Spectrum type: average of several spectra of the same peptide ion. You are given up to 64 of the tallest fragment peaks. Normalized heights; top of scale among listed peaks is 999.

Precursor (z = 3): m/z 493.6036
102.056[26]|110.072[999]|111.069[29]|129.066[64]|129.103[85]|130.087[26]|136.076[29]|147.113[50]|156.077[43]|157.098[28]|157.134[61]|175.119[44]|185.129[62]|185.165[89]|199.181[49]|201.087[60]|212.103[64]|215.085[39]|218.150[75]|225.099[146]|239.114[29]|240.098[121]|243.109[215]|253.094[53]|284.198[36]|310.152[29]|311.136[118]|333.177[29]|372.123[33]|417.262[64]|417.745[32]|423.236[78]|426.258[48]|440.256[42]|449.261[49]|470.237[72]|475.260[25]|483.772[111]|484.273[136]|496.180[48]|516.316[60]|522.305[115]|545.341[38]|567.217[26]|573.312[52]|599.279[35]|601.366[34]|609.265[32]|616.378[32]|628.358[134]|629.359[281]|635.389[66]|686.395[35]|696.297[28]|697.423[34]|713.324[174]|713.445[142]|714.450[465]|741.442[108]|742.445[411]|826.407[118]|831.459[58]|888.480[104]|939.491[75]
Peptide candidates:
1) QQALVLINEHDAK [99%]
Modified residues: none
Formula: C64H107N19O21
Monoisotopic mass: 1477.7889 Da
Order not fixed by the main ion series: Q1-V5
Fragment assignments:
147.11,y1
218.15,y2
333.18,y3
470.24,y4
599.28,y5
713.32,y6
826.41,y7
939.49,y8
129.10,y1-H2O
130.09,y1-NH3
696.30,y6-NH3
239.11,b2-H2O
240.10,b2-NH3
310.15,b3-H2O
311.14,b3-NH3
423.24,b4-H2O
522.31,b5-H2O
635.39,b6-H2O
284.20,internal-ALV
496.18,internal-NEHD
102.06,imm E
110.07,imm H

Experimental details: The biological source of the sample is Escherichia coli. Fragment ions were generated by HCD.